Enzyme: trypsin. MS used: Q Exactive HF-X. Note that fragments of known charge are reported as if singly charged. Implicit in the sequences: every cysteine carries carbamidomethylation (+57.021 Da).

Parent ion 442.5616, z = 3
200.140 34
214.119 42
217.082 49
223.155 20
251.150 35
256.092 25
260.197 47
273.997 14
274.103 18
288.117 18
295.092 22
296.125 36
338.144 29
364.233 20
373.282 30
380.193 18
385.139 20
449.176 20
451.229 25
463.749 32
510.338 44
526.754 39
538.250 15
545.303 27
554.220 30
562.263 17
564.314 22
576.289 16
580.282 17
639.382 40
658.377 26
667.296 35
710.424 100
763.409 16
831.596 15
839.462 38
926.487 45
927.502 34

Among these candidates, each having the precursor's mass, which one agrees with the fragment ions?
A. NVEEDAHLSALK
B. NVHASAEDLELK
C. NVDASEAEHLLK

C - NVDASEAEHLLK. The b and y ions that match come to 2 for A, 3 for B and 9 for C.

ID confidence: 99%
Peaks accounted for: 710.424 -> y6, 260.197 -> y2, 926.487 -> y8, 510.338 -> y4, 214.119 -> b2, 639.382 -> y5, 839.462 -> y7, 463.749 -> y8(2+), 373.282 -> y3, 338.144 -> int. AEH, 256.092 -> int. DAS-H2O, 451.229 -> int. AEHL, 364.233 -> int. HLL, 288.117 -> int. ASE, 274.103 -> int. DAS, 380.193 -> int. EHL